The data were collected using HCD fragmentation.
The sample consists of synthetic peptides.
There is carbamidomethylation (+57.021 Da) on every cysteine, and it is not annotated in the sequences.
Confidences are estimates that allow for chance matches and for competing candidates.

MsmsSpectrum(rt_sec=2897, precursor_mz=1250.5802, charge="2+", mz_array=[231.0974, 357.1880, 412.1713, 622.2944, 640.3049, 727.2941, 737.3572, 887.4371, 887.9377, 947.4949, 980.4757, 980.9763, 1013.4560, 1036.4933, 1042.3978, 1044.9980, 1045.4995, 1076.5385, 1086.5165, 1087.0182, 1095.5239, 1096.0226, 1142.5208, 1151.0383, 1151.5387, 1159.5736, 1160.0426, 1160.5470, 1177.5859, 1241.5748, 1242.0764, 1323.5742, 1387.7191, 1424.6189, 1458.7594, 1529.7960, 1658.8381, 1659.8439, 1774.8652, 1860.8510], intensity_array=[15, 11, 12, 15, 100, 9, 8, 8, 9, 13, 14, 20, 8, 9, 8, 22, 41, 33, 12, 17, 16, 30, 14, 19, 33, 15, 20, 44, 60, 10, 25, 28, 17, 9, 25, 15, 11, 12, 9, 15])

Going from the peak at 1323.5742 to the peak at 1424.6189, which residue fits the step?
They sit 101.0447 apart, and that matches threonine (T) (residue mass 101.0477).

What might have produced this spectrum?
* EARGPEPPLETPLAAEDWETEY [secure, 99%]

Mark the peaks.
y3	412.1713
y5	727.2941
y8	1042.3978
y11	1323.5742
y12	1424.6189
y16	1860.8510
b3	357.1880
b6	640.3049
b7	737.3572
b9	947.4949
b10	1076.5385
b11	1177.5859
b13	1387.7191
b14	1458.7594
b15	1529.7960
b16	1658.8381
b17++	887.4371
b18++	980.4757
b19++	1044.9980
b20++	1095.5239
b21++	1160.0426
b6-H2O	622.2944
b11-H2O	1159.5736
b19-NH3++	1036.4933
b20-H2O++	1086.5165
b21-H2O++	1151.0383
b21-NH3++	1151.5387
precursor-H2O++	1241.5748
precursor-NH3++	1242.0764
int. ET	231.0974
b17++ isotope	887.9377
b18++ isotope	980.9763
b19++ isotope	1045.4995
b20-H2O++ isotope	1087.0182
b20++ isotope	1096.0226
b21++ isotope	1160.5470
b16 isotope	1659.8439

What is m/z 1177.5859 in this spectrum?
The signal at m/z 1177.5859 is annotated b11: the first 11 residues (EARGPEPPLET), charge 1+.